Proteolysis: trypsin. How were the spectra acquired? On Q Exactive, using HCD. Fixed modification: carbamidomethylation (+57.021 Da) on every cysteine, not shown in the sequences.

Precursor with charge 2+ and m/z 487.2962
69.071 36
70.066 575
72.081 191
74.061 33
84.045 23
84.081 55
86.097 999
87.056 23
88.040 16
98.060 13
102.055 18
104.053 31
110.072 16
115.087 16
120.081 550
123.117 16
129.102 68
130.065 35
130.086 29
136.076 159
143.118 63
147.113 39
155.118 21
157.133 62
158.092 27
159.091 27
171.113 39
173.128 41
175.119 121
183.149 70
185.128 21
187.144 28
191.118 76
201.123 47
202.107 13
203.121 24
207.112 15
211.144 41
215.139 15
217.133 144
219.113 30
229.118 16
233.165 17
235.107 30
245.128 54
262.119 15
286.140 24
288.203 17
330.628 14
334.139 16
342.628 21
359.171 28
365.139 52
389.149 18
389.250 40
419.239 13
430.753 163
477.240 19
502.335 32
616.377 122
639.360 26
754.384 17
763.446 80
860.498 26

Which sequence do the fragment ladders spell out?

Precursor: m/z 487.2962; charge: 2+; neutral mass: 972.578 Da.

y series, read from the C-terminus, starting from water plus a proton (19.018):
y1 175.119: +156.101 = R
y2 288.203: +113.084 = L/I
y3 389.250: +101.047 = T
y4 502.335: +113.085 = L/I
y5 616.377: +114.042 = N
y6 763.446: +147.069 = F
y7 860.498: +97.052 = P
From the last y ion up to MH+: 113.09 = L/I

LPFNLTLR, calculated mass 972.576 Da, is the peptide that was matched. The ladders do not distinguish L from I.

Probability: 99%
Annotation:
immonium L/I 86.10
immonium P 70.07
immonium F 120.08
y7^2 430.75
internal-PF-CO 217.13
y5 616.38
y1 175.12
y6 763.45
a2 183.15
internal-PF 245.13
b2 211.14
y3 389.25
immonium T 74.06
y4 502.34
internal-PFN 359.17
internal-LT-CO 187.14
y1-NH3 158.09
y7 860.50
immonium N 87.06
y2 288.20
internal-LT 215.14
internal-FN 262.12